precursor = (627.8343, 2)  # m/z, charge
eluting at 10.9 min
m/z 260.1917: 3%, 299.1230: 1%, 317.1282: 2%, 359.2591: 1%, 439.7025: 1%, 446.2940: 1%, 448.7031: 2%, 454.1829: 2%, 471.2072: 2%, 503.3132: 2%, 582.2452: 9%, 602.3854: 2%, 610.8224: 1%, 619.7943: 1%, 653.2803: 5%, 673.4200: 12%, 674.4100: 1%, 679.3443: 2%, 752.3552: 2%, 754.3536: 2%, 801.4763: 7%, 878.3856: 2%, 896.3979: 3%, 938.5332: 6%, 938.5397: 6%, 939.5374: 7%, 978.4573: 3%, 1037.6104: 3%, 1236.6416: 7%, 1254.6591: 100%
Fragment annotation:
260.19 → y2
359.26 → y3
446.29 → y4
503.31 → y5
602.39 → y6
673.42 → y7
801.48 → y8
938.54 → y9
1037.61 → y10
317.13 → b3
454.18 → b4
582.25 → b5
653.28 → b6
752.36 → b7
896.40 → b9
448.70 → b9++
299.12 → b3-H2O
878.39 → b9-H2O
439.70 → b9-H2O++
978.46 → b10-NH3
1254.66 → p
Candidates, best first: {"GC[+57.0215]VHQAVGSVLK": "99%"}
Monoisotopic mass: 1253.6550 Da
Error: -0.8 ppm
Share of listed intensity explained: 85%
Bond coverage: 9 of 11
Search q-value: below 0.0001
Protein's organism: Akkermansia muciniphila
Precursor neutral mass: 1253.654 Da
Order taken from the database: G1-C2, L11-K12

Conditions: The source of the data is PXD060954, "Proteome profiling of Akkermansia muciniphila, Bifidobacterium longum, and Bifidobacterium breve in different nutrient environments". Organism: Akkermansia muciniphila ATCC BAA-835. Recorded for this sample: strain: ATCC BAA-835; treatment: monoculture; medium: BHI base medium; material: cell pellet; time: 24 h. Enzyme used for proteolysis: trypsin. MS instrument: timsTOF Pro.